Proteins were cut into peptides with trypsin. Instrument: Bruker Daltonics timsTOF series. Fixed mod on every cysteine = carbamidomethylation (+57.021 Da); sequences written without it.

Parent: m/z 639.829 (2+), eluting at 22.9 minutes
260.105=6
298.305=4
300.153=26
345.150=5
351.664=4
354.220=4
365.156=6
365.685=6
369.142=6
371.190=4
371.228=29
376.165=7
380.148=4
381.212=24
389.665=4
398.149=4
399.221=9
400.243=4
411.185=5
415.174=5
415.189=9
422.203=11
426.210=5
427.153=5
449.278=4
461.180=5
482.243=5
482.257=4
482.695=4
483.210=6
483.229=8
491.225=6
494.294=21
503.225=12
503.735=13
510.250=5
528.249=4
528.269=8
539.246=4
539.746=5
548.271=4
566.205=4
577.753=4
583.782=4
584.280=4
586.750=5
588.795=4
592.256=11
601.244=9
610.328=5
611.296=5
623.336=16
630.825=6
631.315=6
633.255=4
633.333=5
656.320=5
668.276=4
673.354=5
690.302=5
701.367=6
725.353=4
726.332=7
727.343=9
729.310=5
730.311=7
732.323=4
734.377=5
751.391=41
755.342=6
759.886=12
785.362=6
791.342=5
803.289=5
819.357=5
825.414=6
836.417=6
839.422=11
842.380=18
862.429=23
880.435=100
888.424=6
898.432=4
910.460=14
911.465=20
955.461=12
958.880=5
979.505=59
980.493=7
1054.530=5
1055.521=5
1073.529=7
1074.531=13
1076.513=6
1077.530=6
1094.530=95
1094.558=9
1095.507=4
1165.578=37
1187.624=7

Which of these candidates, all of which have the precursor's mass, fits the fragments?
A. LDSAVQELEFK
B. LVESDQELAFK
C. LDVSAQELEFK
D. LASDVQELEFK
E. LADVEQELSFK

The answer is E. Matches (b and y ions) = 2 for A, 1 for B, 1 for C, 2 for D and 12 for E.

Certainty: 99%
Annotated peaks:
b3: 300.153
int QEL: 371.190
a4: 371.228
y3: 381.212
b4: 399.221
y4: 494.294
b5-H2O: 510.250
b5: 528.269
y5: 623.336
prec-H2O^2+: 630.825
prec-NH3^2+: 631.315
b6: 656.320
y6: 751.391
b7: 785.362
y7-H2O: 862.429
y7: 880.435
y8: 979.505
y9-H2O: 1076.513
y9: 1094.530
Likely co-fragmented peptide: HEMPPHIYAITDTAYR, charge 3, m/z 638.97; its peaks: b3 398.149, b5 592.256, b6 729.310, y7 839.422, y8 910.460